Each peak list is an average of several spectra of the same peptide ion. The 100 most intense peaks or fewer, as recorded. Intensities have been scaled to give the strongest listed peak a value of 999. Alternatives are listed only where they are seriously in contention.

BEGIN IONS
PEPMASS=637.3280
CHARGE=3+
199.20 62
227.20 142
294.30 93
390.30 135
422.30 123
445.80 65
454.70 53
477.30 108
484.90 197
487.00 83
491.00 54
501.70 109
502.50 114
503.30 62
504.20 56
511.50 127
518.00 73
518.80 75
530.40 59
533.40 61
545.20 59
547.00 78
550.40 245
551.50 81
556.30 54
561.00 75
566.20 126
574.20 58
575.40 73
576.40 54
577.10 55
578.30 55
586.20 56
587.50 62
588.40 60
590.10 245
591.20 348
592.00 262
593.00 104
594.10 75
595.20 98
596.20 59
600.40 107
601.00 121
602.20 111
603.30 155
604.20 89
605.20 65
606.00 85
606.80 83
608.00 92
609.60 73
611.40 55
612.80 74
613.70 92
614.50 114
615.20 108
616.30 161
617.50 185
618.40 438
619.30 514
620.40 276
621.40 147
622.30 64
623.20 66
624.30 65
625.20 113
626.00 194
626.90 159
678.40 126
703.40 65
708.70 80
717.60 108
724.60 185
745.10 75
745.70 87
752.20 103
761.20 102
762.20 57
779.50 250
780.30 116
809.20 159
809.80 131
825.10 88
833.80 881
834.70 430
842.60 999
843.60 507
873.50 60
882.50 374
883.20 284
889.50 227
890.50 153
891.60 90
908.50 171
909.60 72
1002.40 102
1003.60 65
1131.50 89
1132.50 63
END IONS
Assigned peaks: a_2 at 199.20, b_2 at 227.20, y_2 at 294.30, b_3 at 390.30, y_3 at 422.30, y_7++ at 454.70, b_4 at 477.30, y_8++ at 511.50, y_4-NH3 at 533.40, y_4 at 550.40, y_4 iso1 at 551.50, b_5-H2O at 556.30, b_10-H2O++ at 608.00, y_5 at 678.40, b_6 at 703.40, y_11++ at 717.60, b_12++ at 745.10, y_12++ at 761.20, y_6 at 779.50, b_13++ at 809.20, y_13++ at 842.60, b_14++ at 882.50, b_7 at 889.50, b_7 iso1 at 890.50, y_7 at 908.50, y_7 iso1 at 909.60, b_8 at 1002.40, b_9 at 1131.50, b_9 iso1 at 1132.50
Top hit: LLYSPEWLETQQQFK (prob. 99%)
Modified residues: none; Chemical formula: C90H132N20O26; Theoretical neutral mass: 1908.9622 Da; Explained intensity: 31%; Cleavages seen: 12 of 14; Source protein: Allantoate amidohydrolase (allC, P77425); Protein's organism: Escherichia coli; Stretches of unproven order: P5-E6

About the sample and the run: Origin (species): Escherichia coli. Peptide fragmentation: CID. Low-resolution MS/MS; allow 0.5 m/z on fragment masses.